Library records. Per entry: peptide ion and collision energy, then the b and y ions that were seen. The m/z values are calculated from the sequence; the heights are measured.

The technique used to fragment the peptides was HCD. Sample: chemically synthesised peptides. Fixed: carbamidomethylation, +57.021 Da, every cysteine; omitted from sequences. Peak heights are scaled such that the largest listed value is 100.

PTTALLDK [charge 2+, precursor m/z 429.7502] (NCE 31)
1) mass=147.1128, height=87 (y1)
2) mass=199.1077, height=44 (b2)
3) mass=262.1397, height=34 (y2)
4) mass=300.1554, height=16 (b3)
5) mass=371.1925, height=19 (b4)
6) mass=375.2238, height=34 (y3)
7) mass=484.2766, height=9 (b5)
8) mass=488.3079, height=18 (y4)
9) mass=559.3450, height=26 (y5)
10) mass=660.3926, height=90 (y6)
11) mass=712.3876, height=8 (b7)
12) mass=761.4404, height=100 (y7)

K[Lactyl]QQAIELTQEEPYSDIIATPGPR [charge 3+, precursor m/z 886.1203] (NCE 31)
1) mass=165.1002, height=2 (y3++)
2) mass=175.1190, height=13 (y1)
3) mass=321.1845, height=5 (b5++)
4) mass=329.1819, height=33 (b2)
5) mass=385.7058, height=4 (b6++)
6) mass=426.2459, height=91 (y4)
7) mass=457.2405, height=27 (b3)
8) mass=470.2665, height=2 (y9++)
9) mass=492.7717, height=12 (b8++)
10) mass=527.2936, height=57 (y5)
11) mass=528.2776, height=48 (b4)
12) mass=556.8010, height=3 (b9++)
13) mass=595.3142, height=4 (y11++)
14) mass=598.3307, height=59 (y6)
15) mass=621.3223, height=18 (b10++)
16) mass=641.3617, height=40 (b5)
17) mass=643.8406, height=15 (y12++)
18) mass=685.8436, height=1 (b11++)
19) mass=708.3619, height=2 (y13++)
20) mass=711.4148, height=71 (y7)
21) mass=734.3699, height=3 (b12++)
22) mass=770.4043, height=44 (b6)
23) mass=824.4988, height=30 (y8)
24) mass=859.4176, height=1 (b14++)
25) mass=883.4883, height=24 (b7)
26) mass=887.4363, height=28 (y16++)
27) mass=939.5258, height=26 (y9)
28) mass=984.5360, height=15 (b8)
29) mass=1008.4996, height=1 (y18++)
30) mass=1026.5579, height=44 (y10)
31) mass=1065.0416, height=1 (y19++)
32) mass=1100.5602, height=1 (y20++)
33) mass=1112.5946, height=3 (b9)
34) mass=1189.6212, height=19 (y11)
35) mass=1241.6210, height=11 (b22++)
36) mass=1241.6372, height=11 (b10)
37) mass=1286.6740, height=100 (y12)
38) mass=1370.6798, height=11 (b11)
39) mass=1415.7166, height=12 (y13)
40) mass=1544.7592, height=4 (y14)
41) mass=1672.8177, height=1 (y15)
42) mass=1832.8549, height=1 (b15)

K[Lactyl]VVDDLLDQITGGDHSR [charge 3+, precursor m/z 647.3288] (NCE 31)
1) mass=175.1190, height=49 (y1)
2) mass=262.1510, height=17 (y2)
3) mass=300.1918, height=29 (b2)
4) mass=314.6435, height=7 (y6++)
5) mass=365.1674, height=35 (y7++)
6) mass=399.2099, height=36 (y3)
7) mass=399.2602, height=10 (b3)
8) mass=421.7094, height=32 (y8++)
9) mass=428.2448, height=10 (b7++)
10) mass=514.2368, height=6 (y4)
11) mass=543.2521, height=16 (y10++)
12) mass=628.2798, height=62 (y6)
13) mass=656.3362, height=2 (y12++)
14) mass=685.3641, height=5 (b12++)
15) mass=729.3275, height=100 (y7)
16) mass=742.3981, height=21 (b6)
17) mass=771.3632, height=17 (y14++)
18) mass=771.3883, height=17 (b14++)
19) mass=820.8973, height=19 (y15++)
20) mass=842.4115, height=19 (y8)
21) mass=855.4822, height=7 (b7)
22) mass=870.4316, height=9 (y16++)
23) mass=970.4701, height=8 (y9)
24) mass=1085.4971, height=13 (y10)
25) mass=1098.5677, height=5 (b9)
26) mass=1211.6519, height=1 (b10)